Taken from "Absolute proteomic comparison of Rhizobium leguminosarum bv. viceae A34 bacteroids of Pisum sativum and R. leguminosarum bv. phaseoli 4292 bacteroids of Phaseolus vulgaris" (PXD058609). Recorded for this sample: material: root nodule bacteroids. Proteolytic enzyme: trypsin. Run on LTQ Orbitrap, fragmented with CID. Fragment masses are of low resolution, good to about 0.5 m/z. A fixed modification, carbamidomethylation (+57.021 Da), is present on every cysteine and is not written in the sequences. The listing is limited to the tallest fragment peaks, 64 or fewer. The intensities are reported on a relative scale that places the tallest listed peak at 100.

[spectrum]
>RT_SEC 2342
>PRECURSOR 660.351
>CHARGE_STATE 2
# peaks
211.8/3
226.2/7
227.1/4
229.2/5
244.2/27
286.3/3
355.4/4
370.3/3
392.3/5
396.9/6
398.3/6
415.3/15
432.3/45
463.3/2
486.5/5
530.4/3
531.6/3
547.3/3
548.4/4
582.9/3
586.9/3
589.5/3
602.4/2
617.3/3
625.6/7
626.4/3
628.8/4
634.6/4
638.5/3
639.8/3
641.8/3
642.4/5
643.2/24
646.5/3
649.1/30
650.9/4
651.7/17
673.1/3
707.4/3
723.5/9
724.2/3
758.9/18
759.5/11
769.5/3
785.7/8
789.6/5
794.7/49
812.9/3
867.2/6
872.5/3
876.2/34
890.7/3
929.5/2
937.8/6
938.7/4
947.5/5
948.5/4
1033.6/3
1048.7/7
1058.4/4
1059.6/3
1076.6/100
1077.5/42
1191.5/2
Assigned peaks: y2 = 244.2, y6 = 602.4, b7 = 789.6, b9 = 947.5, b10 = 1076.6, y2-H2O = 226.2, y7-NH3 = 642.4, b5-H2O = 643.2, b8-H2O = 872.5, b9-H2O = 929.5, p-H2O²⁺ = 651.7, b9 iso1 = 948.5, b10 iso1 = 1077.5
Candidate: IIRYDGATGEPK
Confidence in the match: confident, 99%
Calculated mass: 1318.6881 Da; Cleavages seen: 4 of 11; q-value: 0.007; Measured neutral mass: 1318.687 Da